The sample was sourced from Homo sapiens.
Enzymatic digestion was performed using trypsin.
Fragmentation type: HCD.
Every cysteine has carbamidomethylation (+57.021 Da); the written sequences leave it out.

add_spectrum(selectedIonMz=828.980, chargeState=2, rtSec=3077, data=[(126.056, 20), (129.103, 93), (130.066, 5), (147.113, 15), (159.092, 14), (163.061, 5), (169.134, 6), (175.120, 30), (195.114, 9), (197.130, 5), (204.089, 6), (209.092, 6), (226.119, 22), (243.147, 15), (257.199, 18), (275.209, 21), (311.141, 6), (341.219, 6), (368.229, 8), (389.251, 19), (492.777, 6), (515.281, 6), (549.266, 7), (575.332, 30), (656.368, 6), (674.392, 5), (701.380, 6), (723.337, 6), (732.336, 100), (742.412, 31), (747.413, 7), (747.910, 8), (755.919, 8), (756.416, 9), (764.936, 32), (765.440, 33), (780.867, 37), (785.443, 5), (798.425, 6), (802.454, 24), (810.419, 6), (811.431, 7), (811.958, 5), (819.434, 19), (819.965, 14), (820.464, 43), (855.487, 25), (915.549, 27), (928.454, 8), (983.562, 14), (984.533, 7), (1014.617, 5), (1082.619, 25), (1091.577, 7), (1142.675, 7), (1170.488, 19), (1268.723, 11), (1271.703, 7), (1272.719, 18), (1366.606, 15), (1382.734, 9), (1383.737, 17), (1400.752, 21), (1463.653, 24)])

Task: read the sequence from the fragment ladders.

The 2+ precursor at m/z 828.980 corresponds to a neutral mass of 1655.945 Da.

y series, C-terminal end first, starting from the mass of water plus a proton (19.018):
y1 147.113: +128.095 = K
y2 275.209: +128.096 = K
y3 389.251: +114.042 = N
y4 575.332: +186.081 = W
y5 674.392: +99.060 = V
y6 802.454: +128.062 = Q
y7 915.549: +113.095 = L/I
y8 1014.617: +99.068 = V
y9 1142.675: +128.058 = Q
y10 1271.703: +129.028 = E
y11 1400.752: +129.049 = E
Intact peptide (MH+) less the final y ion: 256.20 = a gap consistent with K + K

b ions, from the N-terminus, starting at a proton (1.007):
b2 257.199: +256.192 = a gap consistent with K + K
b4 515.281: +258.082 = a gap consistent with E + E
b6 742.412: +227.131 = a mass that would fit A + R, or L/I + N, or Q + V
b7 855.487: +113.075 = L/I
b8 983.562: +128.075 = Q
b9 1082.619: +99.057 = V
b11 1382.734: +300.115 = a mass that would fit H + Y, or N + W
(MH+ - H2O) less the final b ion: 256.21 = a gap consistent with K + K

Reading, N- to C-terminus: {256.192}EEQVLQVWNKK (unresolved stretches are given as masses). L = Leu or Ile.

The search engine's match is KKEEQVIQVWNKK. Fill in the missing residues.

KK accounts for the 256.192 gap (calc. 256.190).
Total: 1655.936 Da calculated, 1655.945 Da from the precursor.

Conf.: 99%
Labelled peaks: 147.11 y(1) | 275.21 y(2) | 389.25 y(3) | 575.33 y(4) | 674.39 y(5) | 802.45 y(6) | 915.55 y(7) | 1014.62 y(8) | 1142.68 y(9) | 1271.70 y(10) | 1400.75 y(11) | 764.94 y(12) 2+ | 257.20 b(2) | 515.28 b(4) | 742.41 b(6) | 855.49 b(7) | 983.56 b(8) | 1082.62 b(9) | 1268.72 b(10) | 1382.73 b(11) | 755.92 b(12) 2+ | 129.10 y(1)-H2O | 785.44 y(6)-NH3 | 1383.74 y(11)-NH3 | 756.42 y(12)-NH3 2+ | 368.23 b(3)-H2O | 747.41 b(12)-NH3 2+ | 819.97 parent-H2O 2+ | 820.46 parent-NH3 2+ | 243.15 int(NK) | 341.22 int(QVI) | 159.09 imm W | 747.91 b(12)-NH3 2+ M+1 | 765.44 y(12) 2+ M+1